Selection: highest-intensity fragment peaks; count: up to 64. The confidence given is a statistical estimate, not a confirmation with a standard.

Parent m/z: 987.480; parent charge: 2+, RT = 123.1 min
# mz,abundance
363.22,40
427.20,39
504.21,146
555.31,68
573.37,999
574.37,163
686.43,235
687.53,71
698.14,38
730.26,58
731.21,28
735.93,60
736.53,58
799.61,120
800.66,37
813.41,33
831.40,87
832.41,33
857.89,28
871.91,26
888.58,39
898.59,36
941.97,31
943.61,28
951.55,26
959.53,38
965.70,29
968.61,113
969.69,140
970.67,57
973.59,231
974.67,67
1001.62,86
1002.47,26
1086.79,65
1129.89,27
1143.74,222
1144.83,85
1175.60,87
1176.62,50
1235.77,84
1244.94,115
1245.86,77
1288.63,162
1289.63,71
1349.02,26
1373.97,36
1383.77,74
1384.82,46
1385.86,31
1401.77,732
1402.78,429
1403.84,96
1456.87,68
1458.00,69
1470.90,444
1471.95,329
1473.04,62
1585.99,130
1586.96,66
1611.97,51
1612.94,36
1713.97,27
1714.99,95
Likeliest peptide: C[Carbamidomethyl]VEDPETGLC[Propionamide]LLPLTDK, strong
Explained intensity: 82% | Bond coverage: 12 of 16 | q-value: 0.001 | Species: Homo sapiens | Order not fixed by the main ion series: C1-V2, P13-L14, T15-K17
Fragment annotation:
* 363.22 = y3
* 504.21 = b4
* 573.37 = y5
* 574.37 = y5 13C
* 686.43 = y6
* 730.26 = b6
* 731.21 = b6 13C
* 735.93 = y13++
* 799.61 = y7
* 800.66 = y7 13C
* 813.41 = b7-H2O
* 831.40 = b7
* 832.41 = b7 13C
* 888.58 = b8
* 898.59 = y16-H2O++
* 973.59 = y8
* 974.67 = y8 13C
* 1001.62 = b9
* 1002.47 = b9 13C
* 1086.79 = y9
* 1143.74 = y10
* 1144.83 = y10 13C
* 1175.60 = b10
* 1176.62 = b10 13C
* 1244.94 = y11
* 1245.86 = y11 13C
* 1288.63 = b11
* 1289.63 = b11 13C
* 1373.97 = y12
* 1383.77 = b12-H2O
* 1384.82 = b12-H2O 13C
* 1401.77 = b12
* 1402.78 = b12 13C
* 1470.90 = y13
* 1471.95 = y13 13C
* 1585.99 = y14
* 1586.96 = y14 13C
* 1611.97 = b14
* 1612.94 = b14 13C
* 1714.99 = y15

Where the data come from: Organism of origin: Homo sapiens. Recorded for this sample: material: carotid atherosclerotic plaque tissue; clinical group: carotid atherosclerosis; method: SDS-PAGE in-gel tryptic digest, label-free LC-MS/MS; fraction: gel band 2. Proteolytic enzyme: trypsin. The fragments were produced by CID. The fragment scans are low resolution (about ±0.5 m/z).